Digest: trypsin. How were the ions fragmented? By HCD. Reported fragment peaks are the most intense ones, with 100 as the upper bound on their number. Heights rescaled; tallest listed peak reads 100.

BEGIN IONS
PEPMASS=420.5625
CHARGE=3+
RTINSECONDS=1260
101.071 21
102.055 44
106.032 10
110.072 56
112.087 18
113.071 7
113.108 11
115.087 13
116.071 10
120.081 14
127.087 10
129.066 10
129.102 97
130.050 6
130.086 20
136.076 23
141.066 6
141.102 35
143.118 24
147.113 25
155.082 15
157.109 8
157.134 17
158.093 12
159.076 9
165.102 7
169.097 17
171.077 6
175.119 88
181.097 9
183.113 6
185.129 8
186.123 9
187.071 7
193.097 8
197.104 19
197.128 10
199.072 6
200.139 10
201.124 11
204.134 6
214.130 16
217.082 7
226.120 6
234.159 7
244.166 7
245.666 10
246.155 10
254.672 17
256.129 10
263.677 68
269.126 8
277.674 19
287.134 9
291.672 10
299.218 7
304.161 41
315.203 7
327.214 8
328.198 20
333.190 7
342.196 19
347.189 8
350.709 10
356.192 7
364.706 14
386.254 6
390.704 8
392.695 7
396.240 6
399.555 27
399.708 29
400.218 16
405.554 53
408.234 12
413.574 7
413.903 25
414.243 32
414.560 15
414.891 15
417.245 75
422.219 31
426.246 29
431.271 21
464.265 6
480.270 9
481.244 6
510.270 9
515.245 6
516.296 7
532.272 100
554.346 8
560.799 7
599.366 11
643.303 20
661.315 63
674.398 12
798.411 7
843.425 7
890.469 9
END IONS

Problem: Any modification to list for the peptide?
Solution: Yes, the following: carbamidomethylation on K5.

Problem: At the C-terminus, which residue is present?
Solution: Arginine (R).

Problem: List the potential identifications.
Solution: GRLSK[+57.0215]EDIER [0.90]

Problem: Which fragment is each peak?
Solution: 175.119 [y1 +R]; 304.161 [y2 +E]; 417.245 [y3 +I]; 532.272 [y4 +D]; 661.315 [y5 +E]; 214.130 [b2 +GR]; 327.214 [b3 +L]; 414.243 [b4 +S]; 599.366 [b5 +K[+57.0215]]; 364.706 [b6^2 +E]; 843.425 [b7 +D]; 422.219 [b7^2]; 157.109 [y1-18]; 158.093 [y1-17]; 287.134 [y2-17]; 400.218 [y3-17]; 515.245 [y4-17]; 643.303 [y5-18]; 197.104 [b2-17]; 396.240 [b4-18]; 291.672 [b5-17^2]; 356.192 [b6-17^2]; 299.218 [a3]; 414.560 [parent-18^3]; 102.055 [imm E]; 112.087 [imm R-17]; 414.891 [parent-18^3 13C]

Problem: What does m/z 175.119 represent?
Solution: The signal at m/z 175.119 is annotated y1: the last residue (R), charge 1+.